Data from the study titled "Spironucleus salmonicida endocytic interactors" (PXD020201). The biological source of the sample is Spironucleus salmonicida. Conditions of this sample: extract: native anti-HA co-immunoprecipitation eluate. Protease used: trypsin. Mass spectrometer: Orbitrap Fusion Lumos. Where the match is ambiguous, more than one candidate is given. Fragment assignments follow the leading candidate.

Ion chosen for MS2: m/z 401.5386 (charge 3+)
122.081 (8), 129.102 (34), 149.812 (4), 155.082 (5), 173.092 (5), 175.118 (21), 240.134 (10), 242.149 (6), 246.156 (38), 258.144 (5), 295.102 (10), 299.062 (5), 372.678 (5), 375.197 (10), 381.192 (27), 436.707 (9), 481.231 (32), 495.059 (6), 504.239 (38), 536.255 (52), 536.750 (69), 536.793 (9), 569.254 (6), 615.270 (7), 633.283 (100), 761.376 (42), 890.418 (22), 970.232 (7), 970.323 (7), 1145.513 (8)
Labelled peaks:
175.118  y1
240.134  internal EK-H2O
242.149  b2
246.156  y2
258.144  internal EK
372.678  y6-NH3^2+
375.197  y3
381.192  y6^2+
436.707  y7-H2O^2+
481.231  y8^2+
504.239  y4
536.255  y9-H2O^2+
536.750  y9-NH3^2+
615.270  y5-H2O
633.283  y5
761.376  y6
890.418  y7
Shortlist:
- IQAEKEEEAR [secure, 99%]
Calculated monoisotopic mass: 1201.5939 Da
Precursor error: +0.1 ppm
Backbone bonds with an ion: 8 of 9
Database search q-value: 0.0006
Measured neutral mass: 1201.594 Da